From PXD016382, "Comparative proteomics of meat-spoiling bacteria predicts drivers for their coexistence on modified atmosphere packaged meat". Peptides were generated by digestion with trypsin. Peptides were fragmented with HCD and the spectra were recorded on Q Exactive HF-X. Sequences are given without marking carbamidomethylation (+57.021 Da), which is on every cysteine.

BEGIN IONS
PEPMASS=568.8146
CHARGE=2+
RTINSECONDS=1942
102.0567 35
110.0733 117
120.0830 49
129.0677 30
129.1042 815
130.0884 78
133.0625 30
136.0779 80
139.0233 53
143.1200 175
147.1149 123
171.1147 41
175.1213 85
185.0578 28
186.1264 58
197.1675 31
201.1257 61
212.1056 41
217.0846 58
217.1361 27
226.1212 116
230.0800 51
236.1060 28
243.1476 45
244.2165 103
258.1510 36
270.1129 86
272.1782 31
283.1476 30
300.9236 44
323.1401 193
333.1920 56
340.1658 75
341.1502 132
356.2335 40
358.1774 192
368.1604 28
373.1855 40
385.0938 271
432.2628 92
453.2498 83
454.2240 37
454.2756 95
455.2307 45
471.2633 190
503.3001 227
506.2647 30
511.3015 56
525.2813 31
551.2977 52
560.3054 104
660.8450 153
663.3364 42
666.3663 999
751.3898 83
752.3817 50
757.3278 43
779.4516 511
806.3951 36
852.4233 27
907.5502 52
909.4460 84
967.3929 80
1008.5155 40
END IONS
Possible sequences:
* DNKIYAVASR [0.99]
Elemental formula: C49H81N15O16; Theoretical neutral mass: 1135.5986 Da; Bonds covered: 8 of 9; Measured neutral mass: 1135.615 Da
Fragment ions:
* 136.0779 = immonium Y
* 143.1200 = int. AV-CO
* 171.1147 = int. AV
* 175.1213 = y1
* 230.0800 = b2
* 243.1476 = y5-H2O++
* 333.1920 = y3
* 340.1658 = b3-H2O
* 341.1502 = b3-NH3
* 356.2335 = int. NKI
* 358.1774 = b3
* 432.2628 = y4
* 453.2498 = b4-H2O
* 454.2756 = y8++
* 471.2633 = b4
* 503.3001 = y5
* 511.3015 = y9++
* 560.3054 = p-NH3++
* 666.3663 = y6
* 779.4516 = y7
* 907.5502 = y8